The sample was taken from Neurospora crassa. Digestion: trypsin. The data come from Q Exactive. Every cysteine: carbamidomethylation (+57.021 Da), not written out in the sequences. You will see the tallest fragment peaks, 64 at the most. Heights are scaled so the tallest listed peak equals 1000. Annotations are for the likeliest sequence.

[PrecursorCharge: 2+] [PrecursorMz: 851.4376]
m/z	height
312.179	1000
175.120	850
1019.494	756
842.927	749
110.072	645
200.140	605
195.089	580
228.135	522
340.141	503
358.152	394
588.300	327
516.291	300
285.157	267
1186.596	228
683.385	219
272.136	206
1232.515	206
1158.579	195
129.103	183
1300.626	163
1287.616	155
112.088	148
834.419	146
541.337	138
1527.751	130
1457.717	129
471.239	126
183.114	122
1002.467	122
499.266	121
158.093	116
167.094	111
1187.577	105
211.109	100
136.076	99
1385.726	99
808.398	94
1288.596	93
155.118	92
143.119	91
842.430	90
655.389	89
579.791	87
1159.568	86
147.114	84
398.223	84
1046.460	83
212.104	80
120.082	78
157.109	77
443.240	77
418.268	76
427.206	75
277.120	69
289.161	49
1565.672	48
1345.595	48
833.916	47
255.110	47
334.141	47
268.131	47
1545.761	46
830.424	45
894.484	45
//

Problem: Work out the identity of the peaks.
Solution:
175.12	y1 +R
289.16	y2 +N
516.29	y4 +NL
808.40	y6 +YE
1019.49	y8 +PN
588.30	y9²⁺ +R
228.14	b2 +NL
285.16	b3 +G
683.39	b6 +LER
894.48	b8 +PN
1186.60	b10 +YE
1300.63	b11 +N
1527.75	b13 +LN
157.11	y1-H2O
158.09	y1-NH3
272.14	y2-NH3
499.27	y4-NH3
1002.47	y8-NH3
1158.58	y9-NH3
579.79	y9-NH3²⁺
1287.62	y10-NH3
1457.72	y12-NH3
211.11	b2-NH3
268.13	b3-NH3
200.14	a2
655.39	a6
842.43	parent-H2O²⁺
842.93	parent-NH3²⁺
212.10	internal-PN
112.09	R-NH3 immonium
136.08	Y immonium

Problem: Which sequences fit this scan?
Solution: {"NLGLERPNYENLNR": 0.99}

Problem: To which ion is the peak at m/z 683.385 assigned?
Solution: m/z 683.385 is assigned as b6, that is, the first 6 residues (NLGLER), charge 1+.